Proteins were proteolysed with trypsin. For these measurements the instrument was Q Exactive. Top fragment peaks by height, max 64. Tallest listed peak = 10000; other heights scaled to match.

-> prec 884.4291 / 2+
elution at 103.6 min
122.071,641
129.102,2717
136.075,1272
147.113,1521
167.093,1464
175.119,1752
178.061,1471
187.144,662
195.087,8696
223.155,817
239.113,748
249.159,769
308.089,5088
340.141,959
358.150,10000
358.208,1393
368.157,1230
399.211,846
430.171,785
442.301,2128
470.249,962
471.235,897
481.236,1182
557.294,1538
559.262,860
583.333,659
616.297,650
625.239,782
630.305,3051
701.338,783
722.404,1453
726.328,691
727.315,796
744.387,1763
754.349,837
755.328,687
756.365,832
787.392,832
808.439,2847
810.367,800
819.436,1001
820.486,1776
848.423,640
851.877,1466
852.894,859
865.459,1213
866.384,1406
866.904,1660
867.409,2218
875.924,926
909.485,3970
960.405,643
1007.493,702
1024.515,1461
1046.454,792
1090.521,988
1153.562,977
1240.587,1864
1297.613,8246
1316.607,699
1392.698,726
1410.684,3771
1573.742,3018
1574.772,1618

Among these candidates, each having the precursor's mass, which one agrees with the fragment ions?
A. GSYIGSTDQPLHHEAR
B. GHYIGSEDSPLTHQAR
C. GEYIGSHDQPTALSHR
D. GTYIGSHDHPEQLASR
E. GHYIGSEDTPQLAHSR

E, which is GHYIGSEDTPQLAHSR.

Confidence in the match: 0.99
Marked peaks: 136.075 (Imm-Y), 167.093 (a(2)), 175.119 (y(1)), 195.087 (b(2)), 340.141 (b(3)-H2O), 358.150 (b(3)), 399.211 (y(3)), 470.249 (y(4)), 471.235 (b(4)), 583.333 (y(5)), 726.328 (b(7)-H2O), 787.392 (y(14)²⁺), 808.439 (y(7)), 875.924 (p-NH3²⁺), 909.485 (y(8)), 960.405 (b(9)), 1007.493 (y(9)-NH3), 1024.515 (y(9)), 1153.562 (y(10)), 1240.587 (y(11)), 1297.613 (y(12)), 1392.698 (y(13)-H2O), 1410.684 (y(13)), 1573.742 (y(14))